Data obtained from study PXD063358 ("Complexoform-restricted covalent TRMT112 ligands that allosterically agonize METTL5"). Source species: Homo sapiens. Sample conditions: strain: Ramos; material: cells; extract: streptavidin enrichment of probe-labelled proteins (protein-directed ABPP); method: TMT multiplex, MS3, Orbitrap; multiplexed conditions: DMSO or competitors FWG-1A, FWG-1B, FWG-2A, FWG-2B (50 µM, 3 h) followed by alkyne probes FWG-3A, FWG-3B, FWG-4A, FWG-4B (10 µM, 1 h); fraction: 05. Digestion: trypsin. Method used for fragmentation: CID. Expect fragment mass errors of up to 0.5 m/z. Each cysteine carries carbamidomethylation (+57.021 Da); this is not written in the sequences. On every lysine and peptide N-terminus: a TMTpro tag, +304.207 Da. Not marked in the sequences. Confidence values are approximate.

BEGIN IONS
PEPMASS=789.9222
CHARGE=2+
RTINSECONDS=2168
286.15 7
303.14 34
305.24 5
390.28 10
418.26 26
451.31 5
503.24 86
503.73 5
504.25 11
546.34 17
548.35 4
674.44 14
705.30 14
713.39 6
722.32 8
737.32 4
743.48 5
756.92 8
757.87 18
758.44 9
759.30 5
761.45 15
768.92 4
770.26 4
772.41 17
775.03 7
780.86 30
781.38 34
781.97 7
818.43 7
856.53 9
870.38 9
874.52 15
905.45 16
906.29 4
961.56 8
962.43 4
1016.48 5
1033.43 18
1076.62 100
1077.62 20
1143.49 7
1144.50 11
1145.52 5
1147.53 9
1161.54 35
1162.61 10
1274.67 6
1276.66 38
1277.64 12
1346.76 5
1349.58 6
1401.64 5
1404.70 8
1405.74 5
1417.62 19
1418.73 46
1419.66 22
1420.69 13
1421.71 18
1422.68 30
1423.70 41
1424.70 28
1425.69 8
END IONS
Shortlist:
1. LQQSISDAEQR [very strong, 99%]
Modifications: only the fixed ones
Precursor error: -2.2 ppm
Share of listed intensity explained: 60%
Bond coverage: 10 of 10
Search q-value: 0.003
From protein: Keratin, type II cytoskeletal 1 (KRT1, P04264)
Residues: 422-432
Taxon: Homo sapiens
Termini: one end was not made by the enzyme
Ions assigned:
303.14,y(2)+
503.24,y(4)+
705.30,y(6)+
818.43,y(7)+
905.45,y(8)+
1033.43,y(9)+
1161.54,y(10)+
418.26,b(1)+
546.34,b(2)+
674.44,b(3)+
761.45,b(4)+
874.52,b(5)+
961.56,b(6)+
1076.62,b(7)+
1147.53,b(8)+
1276.66,b(9)+
1404.70,b(10)+
286.15,y(2)-NH3+
1016.48,y(9)-NH3+
1143.49,y(10)-H2O+
1144.50,y(10)-NH3+
743.48,b(4)-H2O+
856.53,b(5)-H2O+
390.28,a(1)+
781.38,parent-H2O++
906.29,y(8)+ isotope
962.43,b(6)+ isotope
1077.62,b(7)+ isotope
1145.52,y(10)-NH3+ isotope
1162.61,y(10)+ isotope
1277.64,b(9)+ isotope
1405.74,b(10)+ isotope